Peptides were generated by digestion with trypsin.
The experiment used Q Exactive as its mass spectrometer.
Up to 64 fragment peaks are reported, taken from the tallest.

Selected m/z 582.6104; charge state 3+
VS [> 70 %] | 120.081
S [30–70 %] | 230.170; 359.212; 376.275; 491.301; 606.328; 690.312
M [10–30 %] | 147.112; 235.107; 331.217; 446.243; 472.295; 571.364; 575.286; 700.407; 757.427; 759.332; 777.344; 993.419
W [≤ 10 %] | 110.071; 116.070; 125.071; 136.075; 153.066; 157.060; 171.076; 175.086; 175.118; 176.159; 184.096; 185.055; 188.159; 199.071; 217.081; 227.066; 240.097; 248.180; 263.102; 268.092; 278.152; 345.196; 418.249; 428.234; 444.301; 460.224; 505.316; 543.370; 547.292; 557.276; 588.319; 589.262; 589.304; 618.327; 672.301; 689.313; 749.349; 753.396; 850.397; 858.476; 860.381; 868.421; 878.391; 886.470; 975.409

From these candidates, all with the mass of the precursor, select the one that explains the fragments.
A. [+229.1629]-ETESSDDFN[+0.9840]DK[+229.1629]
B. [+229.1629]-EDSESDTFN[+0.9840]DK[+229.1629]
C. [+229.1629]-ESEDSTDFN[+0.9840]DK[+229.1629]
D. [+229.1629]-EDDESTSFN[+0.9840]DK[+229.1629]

Option: C; peptide: [+229.1629]-ESEDSTDFN[+0.9840]DK[+229.1629].

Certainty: firm
Assignments: 120.08: imm. F | 199.07: int. SE-H2O | 217.08: int. SE | 230.17: tag ion | 235.11: int. DF-CO | 263.10: int. DF | 331.22: a1 | 359.21: b1 | 376.28: y1 | 418.25: a2 | 428.23: b2-H2O | 446.24: b2 | 491.30: y2 | 547.29: a3 | 557.28: b3-H2O | 575.29: b3 | 588.32: y3-H2O | 589.30: y3-NH3 | 606.33: y3 | 672.30: b4-H2O | 690.31: b4 | 749.35: a5 | 753.40: y4 | 759.33: b5-H2O | 777.34: b5 | 850.40: a6 | 860.38: b6-H2O | 868.42: y5 | 878.39: b6 | 975.41: b7-H2O | 993.42: b7